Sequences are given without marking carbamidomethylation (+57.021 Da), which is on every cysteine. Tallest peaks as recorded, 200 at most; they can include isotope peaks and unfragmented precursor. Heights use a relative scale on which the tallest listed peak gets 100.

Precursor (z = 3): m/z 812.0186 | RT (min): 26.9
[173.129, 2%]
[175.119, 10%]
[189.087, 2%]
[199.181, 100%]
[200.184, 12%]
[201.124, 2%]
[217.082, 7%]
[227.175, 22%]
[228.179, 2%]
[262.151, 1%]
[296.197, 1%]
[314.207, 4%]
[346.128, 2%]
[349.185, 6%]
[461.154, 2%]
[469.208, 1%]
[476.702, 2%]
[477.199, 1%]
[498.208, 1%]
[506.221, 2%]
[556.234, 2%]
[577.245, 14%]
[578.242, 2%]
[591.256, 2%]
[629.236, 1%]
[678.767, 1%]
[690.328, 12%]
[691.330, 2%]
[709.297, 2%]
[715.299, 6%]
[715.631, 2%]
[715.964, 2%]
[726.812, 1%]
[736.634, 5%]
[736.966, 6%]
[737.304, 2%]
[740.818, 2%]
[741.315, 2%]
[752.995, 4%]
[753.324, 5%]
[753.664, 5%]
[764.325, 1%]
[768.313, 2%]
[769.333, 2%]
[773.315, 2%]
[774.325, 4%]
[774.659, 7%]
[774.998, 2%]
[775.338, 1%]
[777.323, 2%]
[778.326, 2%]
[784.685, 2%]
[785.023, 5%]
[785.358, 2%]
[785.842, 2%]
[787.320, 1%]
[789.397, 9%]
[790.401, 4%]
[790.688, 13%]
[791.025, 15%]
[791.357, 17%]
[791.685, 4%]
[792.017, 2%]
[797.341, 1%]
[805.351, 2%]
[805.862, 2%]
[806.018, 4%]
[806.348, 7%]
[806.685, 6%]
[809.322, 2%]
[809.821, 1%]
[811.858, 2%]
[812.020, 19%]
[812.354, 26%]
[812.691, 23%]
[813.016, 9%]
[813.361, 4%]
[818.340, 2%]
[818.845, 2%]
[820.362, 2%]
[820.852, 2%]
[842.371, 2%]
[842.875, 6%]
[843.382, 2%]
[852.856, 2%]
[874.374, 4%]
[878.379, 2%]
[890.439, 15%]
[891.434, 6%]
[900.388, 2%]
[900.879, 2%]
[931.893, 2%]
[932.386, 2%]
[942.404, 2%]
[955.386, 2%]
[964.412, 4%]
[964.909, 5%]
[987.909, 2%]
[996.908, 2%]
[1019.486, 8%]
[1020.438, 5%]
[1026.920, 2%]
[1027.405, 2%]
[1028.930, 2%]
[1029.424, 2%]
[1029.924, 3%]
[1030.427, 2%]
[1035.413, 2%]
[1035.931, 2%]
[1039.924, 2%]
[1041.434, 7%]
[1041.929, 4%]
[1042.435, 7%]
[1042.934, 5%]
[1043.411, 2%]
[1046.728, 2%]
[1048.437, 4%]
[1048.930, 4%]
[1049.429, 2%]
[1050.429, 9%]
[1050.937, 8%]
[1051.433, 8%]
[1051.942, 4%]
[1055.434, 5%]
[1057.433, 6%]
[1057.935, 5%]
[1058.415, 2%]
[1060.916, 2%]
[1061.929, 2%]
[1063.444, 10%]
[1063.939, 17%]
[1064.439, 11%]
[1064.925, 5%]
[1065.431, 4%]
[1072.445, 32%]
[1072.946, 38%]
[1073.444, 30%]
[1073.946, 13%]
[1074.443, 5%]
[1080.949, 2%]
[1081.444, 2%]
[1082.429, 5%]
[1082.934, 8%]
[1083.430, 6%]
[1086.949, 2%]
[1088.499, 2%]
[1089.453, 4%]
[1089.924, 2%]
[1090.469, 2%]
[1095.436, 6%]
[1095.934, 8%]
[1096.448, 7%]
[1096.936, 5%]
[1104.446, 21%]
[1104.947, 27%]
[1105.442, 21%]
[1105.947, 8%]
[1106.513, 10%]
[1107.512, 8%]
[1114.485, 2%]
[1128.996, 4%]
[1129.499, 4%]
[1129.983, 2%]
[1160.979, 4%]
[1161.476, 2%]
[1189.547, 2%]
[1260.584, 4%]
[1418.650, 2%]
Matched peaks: 175.119 (y1), 262.151 (y2), 349.185 (y3), 1048.437 (y20++), 1035.413 (b11), 806.348 (b16++), 878.379 (b18++), 1086.949 (b22++), 805.351 (y8-H2O), 1039.924 (y20-NH3++), 797.341 (b16-H2O++), 806.018 (precursor-H2O+++), 812.020 (precursor+++), 812.354 (precursor+++ M+1), 812.691 (precursor+++ M+2), 1048.930 (y20++ M+1), 1049.429 (y20++ M+2)
Rank 1: HGSGSGQSSSYGP[Oxidation]YRSGSGWSSSR (25%); HGSGSGQSSSYGPYRSGSGW[Oxidation]SSSR (5%)
The peaks do not settle the modification site.

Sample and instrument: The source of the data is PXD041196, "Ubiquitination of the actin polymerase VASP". The sample under study is from Homo sapiens. Sample details: strain: HEK293; material: immunoprecipitated Myc-VASP gel band; genotype: overexpression of Myc-tagged human VASP; treatment: MG-132; dose: 10 µM; time: 1 h; extract: Myc immunoprecipitation. The peptides come from proteins digested with trypsin. Fragmentation: HCD; instrument: Q Exactive HF.